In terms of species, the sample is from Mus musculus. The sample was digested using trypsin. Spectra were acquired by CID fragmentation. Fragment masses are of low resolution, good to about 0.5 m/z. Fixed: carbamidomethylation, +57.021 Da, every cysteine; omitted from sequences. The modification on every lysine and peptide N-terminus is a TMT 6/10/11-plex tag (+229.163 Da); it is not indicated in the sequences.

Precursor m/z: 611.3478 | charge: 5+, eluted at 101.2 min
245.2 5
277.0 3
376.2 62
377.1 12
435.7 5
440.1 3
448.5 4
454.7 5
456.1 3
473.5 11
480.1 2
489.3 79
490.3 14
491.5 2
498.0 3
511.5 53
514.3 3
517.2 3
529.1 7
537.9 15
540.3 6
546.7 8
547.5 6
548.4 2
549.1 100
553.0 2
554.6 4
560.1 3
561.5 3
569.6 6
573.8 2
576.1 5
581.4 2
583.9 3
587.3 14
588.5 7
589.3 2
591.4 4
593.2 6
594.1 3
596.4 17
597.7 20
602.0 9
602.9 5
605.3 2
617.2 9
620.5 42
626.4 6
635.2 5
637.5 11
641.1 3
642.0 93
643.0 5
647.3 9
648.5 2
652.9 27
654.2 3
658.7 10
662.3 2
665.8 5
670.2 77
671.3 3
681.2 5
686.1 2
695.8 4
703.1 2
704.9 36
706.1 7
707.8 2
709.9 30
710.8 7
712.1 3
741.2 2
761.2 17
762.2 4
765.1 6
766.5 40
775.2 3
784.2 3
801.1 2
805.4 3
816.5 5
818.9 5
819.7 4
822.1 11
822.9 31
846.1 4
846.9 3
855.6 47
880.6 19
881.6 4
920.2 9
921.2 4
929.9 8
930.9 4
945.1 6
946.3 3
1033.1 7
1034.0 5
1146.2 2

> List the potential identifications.
VNPSRLPVVIGGLLDVDCSEDVIK (99%)

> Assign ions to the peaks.
* 376.2 = y1
* 489.3 = y2
* 597.7 = y8(2+)
* 647.3 = y9(2+)
* 704.9 = y10(2+)
* 546.7 = b8(2+)
* 596.4 = b9(2+)
* 652.9 = b10(2+)
* 709.9 = b12(2+)
* 766.5 = b13(2+)
* 822.9 = b14(2+)
* 880.6 = b15(2+)
* 929.9 = b16(2+)
* 377.1 = y1 isotope
* 490.3 = y2 isotope

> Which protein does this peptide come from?
Clathrin heavy chain 1 (Cltc, Q68FD5), residues 807 to 830; the same sequence is also encoded elsewhere (other genes: 1).